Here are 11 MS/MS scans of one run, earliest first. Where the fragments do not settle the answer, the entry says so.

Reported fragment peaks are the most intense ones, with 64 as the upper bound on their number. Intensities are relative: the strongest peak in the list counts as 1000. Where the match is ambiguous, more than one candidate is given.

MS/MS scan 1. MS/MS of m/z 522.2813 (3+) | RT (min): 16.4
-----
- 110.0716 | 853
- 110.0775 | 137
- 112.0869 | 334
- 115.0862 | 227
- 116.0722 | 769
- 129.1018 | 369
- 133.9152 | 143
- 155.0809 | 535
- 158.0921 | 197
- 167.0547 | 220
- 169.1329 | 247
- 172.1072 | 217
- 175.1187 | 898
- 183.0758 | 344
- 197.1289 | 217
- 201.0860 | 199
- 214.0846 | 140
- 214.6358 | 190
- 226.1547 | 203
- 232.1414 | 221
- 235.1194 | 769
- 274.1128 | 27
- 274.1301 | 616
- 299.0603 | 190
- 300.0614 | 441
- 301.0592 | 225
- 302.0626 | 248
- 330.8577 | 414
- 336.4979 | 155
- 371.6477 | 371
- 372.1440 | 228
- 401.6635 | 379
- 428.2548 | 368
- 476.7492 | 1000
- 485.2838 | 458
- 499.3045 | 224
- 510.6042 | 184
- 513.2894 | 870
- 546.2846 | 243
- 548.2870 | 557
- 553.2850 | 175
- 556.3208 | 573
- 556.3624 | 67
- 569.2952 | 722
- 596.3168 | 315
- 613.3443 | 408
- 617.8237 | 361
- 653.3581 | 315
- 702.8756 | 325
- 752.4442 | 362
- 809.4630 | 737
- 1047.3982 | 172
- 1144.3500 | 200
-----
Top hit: E(me)GIRGPRGDQGPVGR - 0.75 or EGIR(me)GPRGDQGPVGR - 0.15
Fragment annotation (best match):
| m/z | ion |
|---|---|
| 476.7492 | b9(2+) |
| 175.1187 | y1 |
| 116.0722 | a1 |
| 569.2952 | b11(2+) |
| 548.2870 | y11(2+) |
| 485.2838 | y5 |
| 613.3443 | y6 |
| 428.2548 | y4 |
| 617.8237 | b12(2+) |
| 183.0758 | b2-H2O |
| 112.0869 | imm. R-NH3 |
| 702.8756 | y14-NH3(2+) |
| 596.3168 | y6-NH3 |
| 232.1414 | y2 |
| 201.0860 | b2 |
| 158.0921 | y1-NH3 |
| 214.6358 | y4(2+) |

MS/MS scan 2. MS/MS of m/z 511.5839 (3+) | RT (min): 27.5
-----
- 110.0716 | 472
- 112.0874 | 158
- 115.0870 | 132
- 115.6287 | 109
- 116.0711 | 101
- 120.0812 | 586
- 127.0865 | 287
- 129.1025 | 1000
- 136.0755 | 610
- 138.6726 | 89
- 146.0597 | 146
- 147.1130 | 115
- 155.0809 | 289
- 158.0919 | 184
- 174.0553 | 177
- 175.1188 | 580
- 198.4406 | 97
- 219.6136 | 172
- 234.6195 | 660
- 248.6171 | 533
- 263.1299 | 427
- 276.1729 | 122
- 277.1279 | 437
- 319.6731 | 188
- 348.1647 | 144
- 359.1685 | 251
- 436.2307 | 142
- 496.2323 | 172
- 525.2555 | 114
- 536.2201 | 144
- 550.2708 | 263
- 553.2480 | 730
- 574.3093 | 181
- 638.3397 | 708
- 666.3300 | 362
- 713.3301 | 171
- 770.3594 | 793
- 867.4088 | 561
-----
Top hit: SRDHGLPGYNAW(kyn)R - 0.90
Fragment annotation:
| m/z | ion |
|---|---|
| 770.3594 | y6 |
| 553.2480 | b5 |
| 638.3397 | a6 |
| 136.0755 | imm. Y |
| 175.1188 | y1 |
| 867.4088 | y7 |
| 248.6171 | b4(2+) |
| 110.0716 | imm. H |
| 277.1279 | b5(2+) |
| 666.3300 | b6 |
| 155.0809 | internal PG |
| 127.0865 | internal PG-CO |
| 550.2708 | y4 |
| 359.1685 | b3 |
| 158.0919 | y1-NH3 |
| 496.2323 | b4 |
| 713.3301 | y5 |
| 112.0874 | imm. R-NH3 |
| 348.1647 | y2-NH3 |
| 536.2201 | b5-NH3 |
| 436.2307 | y3 |
| 525.2555 | a5 |

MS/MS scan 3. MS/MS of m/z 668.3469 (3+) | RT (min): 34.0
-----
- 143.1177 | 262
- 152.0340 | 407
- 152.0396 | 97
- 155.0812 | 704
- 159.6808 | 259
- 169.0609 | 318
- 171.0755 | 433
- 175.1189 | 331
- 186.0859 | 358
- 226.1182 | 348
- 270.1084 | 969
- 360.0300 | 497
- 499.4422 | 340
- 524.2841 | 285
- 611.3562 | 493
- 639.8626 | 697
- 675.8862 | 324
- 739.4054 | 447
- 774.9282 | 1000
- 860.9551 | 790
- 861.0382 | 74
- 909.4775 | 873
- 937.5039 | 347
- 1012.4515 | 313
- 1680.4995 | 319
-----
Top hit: GQPGDAGAAGPVAPLC(cam)PGRVR - 0.90
Fragment annotation:
| m/z | ion |
|---|---|
| 774.9282 | y16(2+) |
| 270.1084 | internal PGD |
| 909.4775 | y19(2+) |
| 860.9551 | y18(2+) |
| 155.0812 | internal PG |
| 639.8626 | y12(2+) |
| 611.3562 | y11(2+) |
| 739.4054 | y15(2+) |
| 186.0859 | b2 |
| 226.1182 | internal QP |
| 937.5039 | y8-NH3 |
| 175.1189 | y1 |
| 169.0609 | b2-NH3 |

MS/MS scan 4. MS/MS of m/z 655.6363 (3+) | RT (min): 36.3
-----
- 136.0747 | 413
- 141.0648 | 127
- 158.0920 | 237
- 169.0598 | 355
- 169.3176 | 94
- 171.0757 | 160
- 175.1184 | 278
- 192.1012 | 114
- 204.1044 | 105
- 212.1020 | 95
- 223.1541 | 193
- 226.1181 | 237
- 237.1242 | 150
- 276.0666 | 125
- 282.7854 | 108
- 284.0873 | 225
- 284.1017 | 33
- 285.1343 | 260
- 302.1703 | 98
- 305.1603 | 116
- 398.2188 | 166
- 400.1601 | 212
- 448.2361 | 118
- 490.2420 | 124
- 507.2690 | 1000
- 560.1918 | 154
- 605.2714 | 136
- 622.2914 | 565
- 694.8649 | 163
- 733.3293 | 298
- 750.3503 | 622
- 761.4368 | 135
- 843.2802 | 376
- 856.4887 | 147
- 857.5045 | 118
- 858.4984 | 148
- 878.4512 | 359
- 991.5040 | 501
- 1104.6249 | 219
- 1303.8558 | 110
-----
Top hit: EGDC(cam)DFHILKQDGQFR - 0.90
Fragment annotation:
| m/z | ion |
|---|---|
| 507.2690 | y4 |
| 750.3503 | y6 |
| 622.2914 | y5 |
| 843.2802 | b7-H2O |
| 878.4512 | y7 |
| 169.0598 | b2-H2O |
| 733.3293 | y6-NH3 |
| 175.1184 | y1 |
| 285.1343 | internal FH |
| 158.0920 | y1-NH3 |
| 284.0873 | b3-H2O |
| 1104.6249 | y9 |
| 400.1601 | internal DFH |
| 398.2188 | internal FHI |
| 694.8649 | y11(2+) |
| 560.1918 | internal C(cam)DFH |
| 605.2714 | y5-NH3 |
| 276.0666 | internal DC(cam) |
| 490.2420 | y4-NH3 |
| 305.1603 | y2-NH3 |

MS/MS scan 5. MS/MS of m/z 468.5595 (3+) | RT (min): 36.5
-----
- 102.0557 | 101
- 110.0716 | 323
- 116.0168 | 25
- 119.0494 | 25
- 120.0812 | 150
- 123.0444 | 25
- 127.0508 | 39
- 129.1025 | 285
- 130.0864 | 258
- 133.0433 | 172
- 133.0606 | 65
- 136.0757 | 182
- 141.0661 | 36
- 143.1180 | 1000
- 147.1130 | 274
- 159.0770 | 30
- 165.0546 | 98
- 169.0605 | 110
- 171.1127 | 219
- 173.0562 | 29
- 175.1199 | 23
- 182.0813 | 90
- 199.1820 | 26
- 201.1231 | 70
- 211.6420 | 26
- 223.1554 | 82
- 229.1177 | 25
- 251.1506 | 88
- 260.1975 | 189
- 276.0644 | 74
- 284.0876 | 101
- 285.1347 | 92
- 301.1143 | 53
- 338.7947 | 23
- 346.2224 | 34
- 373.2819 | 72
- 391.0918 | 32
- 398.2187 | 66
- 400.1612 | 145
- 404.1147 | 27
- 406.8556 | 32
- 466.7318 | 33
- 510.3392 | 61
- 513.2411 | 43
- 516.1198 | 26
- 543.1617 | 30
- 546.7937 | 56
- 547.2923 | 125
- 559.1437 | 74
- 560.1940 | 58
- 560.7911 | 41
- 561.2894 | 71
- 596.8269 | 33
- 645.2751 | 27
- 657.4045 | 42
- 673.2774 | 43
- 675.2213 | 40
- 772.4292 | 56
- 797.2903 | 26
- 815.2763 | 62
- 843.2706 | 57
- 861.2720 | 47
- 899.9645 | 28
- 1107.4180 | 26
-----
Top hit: AVEGDC(cam)DFHILK - 0.99
Fragment annotation:
| m/z | ion |
|---|---|
| 143.1180 | a2 |
| 110.0716 | imm. H |
| 129.1025 | y1-H2O |
| 147.1130 | y1 |
| 130.0864 | y1-NH3 |
| 171.1127 | b2 |
| 260.1975 | y2 |
| 133.0433 | imm. C(cam) |
| 120.0812 | imm. F |
| 400.1612 | internal DFH |
| 102.0557 | imm. E |
| 285.1347 | internal FH |
| 251.1506 | internal HI |
| 223.1554 | internal HI-CO |
| 276.0644 | internal DC(cam) |
| 373.2819 | y3 |
| 201.1231 | internal VE-CO |
| 398.2187 | internal FHI |
| 510.3392 | y4 |
| 560.1940 | internal C(cam)DFH |
| 772.4292 | y6 |
| 513.2411 | internal DFHI |
| 657.4045 | y5 |
| 466.7318 | y7(2+) |
| 391.0918 | internal DC(cam)D |
| 173.0562 | internal GD |
| 229.1177 | internal VE |

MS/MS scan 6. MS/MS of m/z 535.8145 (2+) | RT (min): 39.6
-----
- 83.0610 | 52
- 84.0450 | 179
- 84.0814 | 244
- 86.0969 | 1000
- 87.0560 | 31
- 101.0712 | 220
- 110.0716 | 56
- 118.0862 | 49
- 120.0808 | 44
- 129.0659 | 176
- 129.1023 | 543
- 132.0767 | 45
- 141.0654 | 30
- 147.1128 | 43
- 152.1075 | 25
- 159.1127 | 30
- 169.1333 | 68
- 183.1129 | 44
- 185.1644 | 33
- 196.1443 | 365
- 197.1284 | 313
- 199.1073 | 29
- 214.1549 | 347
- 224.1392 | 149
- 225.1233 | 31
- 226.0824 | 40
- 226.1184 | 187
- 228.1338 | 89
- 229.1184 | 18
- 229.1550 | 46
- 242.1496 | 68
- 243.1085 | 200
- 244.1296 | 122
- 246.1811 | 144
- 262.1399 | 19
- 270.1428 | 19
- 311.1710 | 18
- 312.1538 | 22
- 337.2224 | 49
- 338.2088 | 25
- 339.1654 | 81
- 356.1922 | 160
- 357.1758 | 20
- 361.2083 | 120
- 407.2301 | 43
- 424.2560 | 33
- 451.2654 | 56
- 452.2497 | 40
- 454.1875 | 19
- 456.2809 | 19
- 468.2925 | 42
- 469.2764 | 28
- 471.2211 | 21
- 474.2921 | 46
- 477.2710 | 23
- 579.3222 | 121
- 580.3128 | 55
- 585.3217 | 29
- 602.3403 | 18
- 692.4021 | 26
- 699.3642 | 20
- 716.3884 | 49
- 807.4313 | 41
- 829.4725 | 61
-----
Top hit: QILNQIDKV - 0.99
Fragment annotation:
| m/z | ion |
|---|---|
| 86.0969 | imm. L/I |
| 214.1549 | a2 |
| 84.0814 | imm. K-NH3 |
| 101.0712 | a1 |
| 243.1085 | internal NQ |
| 84.0450 | imm. Q-NH3 |
| 356.1922 | internal LNQ |
| 224.1392 | b2-H2O |
| 246.1811 | y2 |
| 244.1296 | internal DK |
| 579.3222 | b5-H2O |
| 361.2083 | y3 |
| 228.1338 | internal LN |
| 242.1496 | b2 |
| 829.4725 | y7 |
| 451.2654 | b4-H2O |
| 580.3128 | b5-NH3 |
| 337.2224 | b3-H2O |
| 716.3884 | y6 |
| 118.0862 | y1 |
| 229.1550 | y2-NH3 |
| 474.2921 | y4 |
| 807.4313 | b7-H2O |
| 452.2497 | b4-NH3 |
| 225.1233 | b2-NH3 |
| 87.0560 | imm. N |
| 585.3217 | y5-NH3 |
| 469.2764 | b4 |
| 692.4021 | b6-H2O |
| 338.2088 | b3-NH3 |
| 477.2710 | b8(2+) |
| 471.2211 | internal NQID |
| 699.3642 | y6-NH3 |
| 357.1758 | internal QID |
| 456.2809 | y4-H2O |
| 229.1184 | internal ID |

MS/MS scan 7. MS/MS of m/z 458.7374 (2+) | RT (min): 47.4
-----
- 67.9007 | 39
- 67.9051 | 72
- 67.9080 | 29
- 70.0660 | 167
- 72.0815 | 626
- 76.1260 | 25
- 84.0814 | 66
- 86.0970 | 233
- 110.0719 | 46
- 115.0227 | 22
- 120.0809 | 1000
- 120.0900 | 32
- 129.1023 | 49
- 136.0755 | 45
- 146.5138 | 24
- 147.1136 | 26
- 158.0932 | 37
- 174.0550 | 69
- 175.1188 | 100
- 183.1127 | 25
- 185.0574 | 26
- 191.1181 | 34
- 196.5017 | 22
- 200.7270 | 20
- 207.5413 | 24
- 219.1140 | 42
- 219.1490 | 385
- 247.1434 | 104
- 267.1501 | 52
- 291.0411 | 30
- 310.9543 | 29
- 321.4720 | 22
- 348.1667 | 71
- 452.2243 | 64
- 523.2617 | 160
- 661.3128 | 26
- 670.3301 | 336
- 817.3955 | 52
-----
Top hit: VFFASW(kyn)R - 0.90
Fragment annotation:
| m/z | ion |
|---|---|
| 120.0809 | imm. F |
| 72.0815 | imm. V |
| 219.1490 | a2 |
| 670.3301 | y5 |
| 523.2617 | y4 |
| 247.1434 | b2 |
| 175.1188 | y1 |
| 348.1667 | y2-NH3 |
| 452.2243 | y3 |
| 817.3955 | y6 |
| 219.1140 | internal FA |
| 158.0932 | y1-NH3 |
| 191.1181 | internal FA-CO |

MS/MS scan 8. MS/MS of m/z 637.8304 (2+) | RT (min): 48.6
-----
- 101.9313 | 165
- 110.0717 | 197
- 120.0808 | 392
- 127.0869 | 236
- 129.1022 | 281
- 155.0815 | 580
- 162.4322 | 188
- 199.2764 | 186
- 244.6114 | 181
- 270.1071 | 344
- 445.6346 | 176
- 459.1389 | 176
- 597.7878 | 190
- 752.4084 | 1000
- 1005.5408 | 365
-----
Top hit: GPDPGVPAYRFV - 0.75
Fragment annotation:
| m/z | ion |
|---|---|
| 752.4084 | y6 |
| 155.0815 | b2 |
| 120.0808 | imm. F |
| 1005.5408 | y9 |
| 270.1071 | b3 |
| 127.0869 | a2 |

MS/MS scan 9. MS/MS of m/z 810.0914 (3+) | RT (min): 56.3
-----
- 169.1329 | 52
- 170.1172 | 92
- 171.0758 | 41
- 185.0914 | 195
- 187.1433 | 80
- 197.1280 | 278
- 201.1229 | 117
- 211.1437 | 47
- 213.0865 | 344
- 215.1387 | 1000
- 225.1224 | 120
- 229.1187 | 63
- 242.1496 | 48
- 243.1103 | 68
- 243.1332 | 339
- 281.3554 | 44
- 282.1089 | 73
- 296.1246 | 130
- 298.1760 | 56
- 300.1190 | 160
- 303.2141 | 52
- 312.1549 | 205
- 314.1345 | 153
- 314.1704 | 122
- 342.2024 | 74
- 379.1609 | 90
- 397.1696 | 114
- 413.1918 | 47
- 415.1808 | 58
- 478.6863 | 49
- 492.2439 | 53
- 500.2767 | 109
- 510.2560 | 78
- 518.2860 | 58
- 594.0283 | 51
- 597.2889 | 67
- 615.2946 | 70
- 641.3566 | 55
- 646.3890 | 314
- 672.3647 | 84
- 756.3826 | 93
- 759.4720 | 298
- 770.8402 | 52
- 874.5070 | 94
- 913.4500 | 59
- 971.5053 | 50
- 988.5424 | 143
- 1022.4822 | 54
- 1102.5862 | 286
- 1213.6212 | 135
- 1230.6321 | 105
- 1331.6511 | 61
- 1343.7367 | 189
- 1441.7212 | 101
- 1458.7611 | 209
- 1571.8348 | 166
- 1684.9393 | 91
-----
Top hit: EISPDTTLLDLQNNDISE(me)LRK - 0.80 or EISPDTTLLDLQNNDISELR(me)K - 0.05
Fragment annotation (best match):
| m/z | ion |
|---|---|
| 215.1387 | a2 |
| 213.0865 | internal PD |
| 243.1332 | b2 |
| 646.3890 | y5 |
| 759.4720 | y6 |
| 1102.5862 | y9 |
| 1458.7611 | y12 |
| 312.1549 | b3-H2O |
| 185.0914 | internal SP |
| 1343.7367 | y11 |
| 1571.8348 | y13 |
| 300.1190 | internal SPD |
| 314.1345 | internal PDT |
| 988.5424 | y8 |
| 1213.6212 | y10-NH3 |
| 296.1246 | internal PDT-H2O |
| 225.1224 | b2-H2O |
| 201.1229 | internal IS |
| 1230.6321 | y10 |
| 1441.7212 | y12-NH3 |
| 874.5070 | y7 |
| 1684.9393 | y14 |
| 672.3647 | y11(2+) |
| 342.2024 | internal LLD |
| 282.1089 | internal SPD-H2O |
| 243.1103 | internal QN |
| 229.1187 | internal LD |
| 415.1808 | internal PDTT |
| 298.1760 | internal ISP |
| 303.2141 | y2 |
| 971.5053 | y8-NH3 |
| 242.1496 | internal LQ |

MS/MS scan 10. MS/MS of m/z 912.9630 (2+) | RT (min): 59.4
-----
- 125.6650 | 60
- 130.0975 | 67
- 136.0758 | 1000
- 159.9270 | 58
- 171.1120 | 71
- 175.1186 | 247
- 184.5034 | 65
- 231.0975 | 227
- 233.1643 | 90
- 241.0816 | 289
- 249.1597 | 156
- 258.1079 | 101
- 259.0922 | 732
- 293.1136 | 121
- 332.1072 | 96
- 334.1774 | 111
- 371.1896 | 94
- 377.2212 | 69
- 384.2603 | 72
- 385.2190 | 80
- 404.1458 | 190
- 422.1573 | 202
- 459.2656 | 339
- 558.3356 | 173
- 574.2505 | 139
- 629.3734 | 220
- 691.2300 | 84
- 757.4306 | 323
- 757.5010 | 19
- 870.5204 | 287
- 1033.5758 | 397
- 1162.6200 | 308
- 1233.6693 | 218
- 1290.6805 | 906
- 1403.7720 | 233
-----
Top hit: EEYLGAEYLQAVGNIR - 0.99
Fragment annotation:
| m/z | ion |
|---|---|
| 136.0758 | imm. Y |
| 1290.6805 | y12 |
| 259.0922 | b2 |
| 1033.5758 | y9 |
| 459.2656 | y4 |
| 757.4306 | y7 |
| 1162.6200 | y10 |
| 241.0816 | b2-H2O |
| 870.5204 | y8 |
| 175.1186 | y1 |
| 1403.7720 | y13 |
| 231.0975 | a2 |
| 629.3734 | y6 |
| 1233.6693 | y11 |
| 422.1573 | b3 |
| 404.1458 | b3-H2O |
| 558.3356 | y5 |
| 574.2505 | b5-H2O |
| 293.1136 | internal EY |
| 334.1774 | internal YLG |
| 258.1079 | internal GAE |
| 371.1896 | internal LGAE |
| 385.2190 | y3-NH3 |
| 171.1120 | internal LG |

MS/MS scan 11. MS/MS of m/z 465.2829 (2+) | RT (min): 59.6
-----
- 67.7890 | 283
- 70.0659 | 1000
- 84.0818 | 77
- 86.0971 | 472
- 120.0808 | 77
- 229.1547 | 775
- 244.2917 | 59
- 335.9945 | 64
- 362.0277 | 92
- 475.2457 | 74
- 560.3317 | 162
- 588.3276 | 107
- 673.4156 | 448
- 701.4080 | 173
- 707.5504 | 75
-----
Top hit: RNGFLLPL - 0.65
Fragment annotation:
| m/z | ion |
|---|---|
| 70.0659 | imm. P |
| 229.1547 | y2 |
| 86.0971 | imm. L/I |
| 673.4156 | a6 |
| 701.4080 | b6 |
| 560.3317 | a5 |
| 588.3276 | b5 |
| 120.0808 | imm. F |
| 475.2457 | b4 |

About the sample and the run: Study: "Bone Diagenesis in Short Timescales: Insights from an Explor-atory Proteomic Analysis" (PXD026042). The sample analysed here came from Rattus rattus. Sample details: material: limb bone; extract: acid-insoluble guanidine hydrochloride extract. Proteolysis was carried out with trypsin. Source instrument: Q Exactive HF.